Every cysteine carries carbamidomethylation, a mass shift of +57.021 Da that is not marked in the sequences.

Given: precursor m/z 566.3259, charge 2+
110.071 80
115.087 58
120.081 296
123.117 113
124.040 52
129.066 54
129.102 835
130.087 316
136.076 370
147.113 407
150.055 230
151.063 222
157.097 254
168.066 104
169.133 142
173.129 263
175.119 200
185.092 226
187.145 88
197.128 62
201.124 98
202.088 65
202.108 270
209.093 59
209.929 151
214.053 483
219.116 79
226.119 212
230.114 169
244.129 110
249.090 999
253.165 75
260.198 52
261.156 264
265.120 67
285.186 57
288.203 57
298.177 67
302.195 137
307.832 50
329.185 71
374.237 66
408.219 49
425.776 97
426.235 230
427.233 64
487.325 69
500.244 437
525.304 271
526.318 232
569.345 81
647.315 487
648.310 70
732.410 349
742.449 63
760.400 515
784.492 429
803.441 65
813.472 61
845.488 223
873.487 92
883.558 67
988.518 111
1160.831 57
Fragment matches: b2 (249.090); y1-H2O (129.102); y7 (784.492); y1 (147.113); y1-NH3 (130.087); b2-CH4SO (185.092); y4 (487.325); y8 (883.558); y2 (260.198)
Candidate peptides:
1) TM[+15.9949]VPVTQVLK (0.99)
PTMs: oxidation on M2
Monoisotopic mass: 1130.6369 Da
Matched intensity: 28%
Bonds covered: 5 of 9
Taxon: Phaeodactylum tricornutum
Order taken from the database: T1-M2, P4-T6, Q7-V8

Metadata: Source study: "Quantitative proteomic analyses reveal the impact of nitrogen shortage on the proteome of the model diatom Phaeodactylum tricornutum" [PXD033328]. The sample was sourced from Phaeodactylum tricornutum. Conditions of this sample: strain: Pt1 CCMP2561; material: cells; time: 7 days. The peptides result from digestion with trypsin. Recorded with HCD fragmentation (instrument: Q Exactive HF).